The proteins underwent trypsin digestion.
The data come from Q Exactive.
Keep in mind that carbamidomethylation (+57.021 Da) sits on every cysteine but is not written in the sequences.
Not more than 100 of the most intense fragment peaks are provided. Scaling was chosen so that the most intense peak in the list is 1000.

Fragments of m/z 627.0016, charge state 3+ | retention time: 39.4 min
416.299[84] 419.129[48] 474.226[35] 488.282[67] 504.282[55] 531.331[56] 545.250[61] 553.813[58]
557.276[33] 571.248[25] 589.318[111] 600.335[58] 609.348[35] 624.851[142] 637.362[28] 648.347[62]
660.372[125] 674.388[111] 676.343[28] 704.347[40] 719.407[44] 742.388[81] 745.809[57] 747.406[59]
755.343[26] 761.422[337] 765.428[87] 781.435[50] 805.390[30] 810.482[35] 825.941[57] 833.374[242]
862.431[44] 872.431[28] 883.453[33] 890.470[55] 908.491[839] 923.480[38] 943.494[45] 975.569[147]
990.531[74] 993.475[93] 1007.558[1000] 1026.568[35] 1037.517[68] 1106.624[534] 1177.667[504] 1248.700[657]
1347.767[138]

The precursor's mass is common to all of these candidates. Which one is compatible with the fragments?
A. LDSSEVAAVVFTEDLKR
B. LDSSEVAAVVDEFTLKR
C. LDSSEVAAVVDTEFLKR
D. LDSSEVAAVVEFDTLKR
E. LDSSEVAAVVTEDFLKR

Candidate A. Ion matches (b and y): 17 for A, 14 for B, 14 for C, 14 for D and 14 for E.

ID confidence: confident
Labelled peaks: y3+ = 416.299; y4+ = 531.331; y5+ = 660.372; y6+ = 761.422; y7+ = 908.491; y8+ = 1007.558; y8++ = 504.282; y9+ = 1106.624; y9++ = 553.813; y10+ = 1177.667; y11+ = 1248.700; y11++ = 624.851; y12+ = 1347.767; y12++ = 674.388; y15++ = 825.941; y16++ = 883.453; b9+ = 872.431; y7-H2O+ = 890.470; y8-NH3+ = 990.531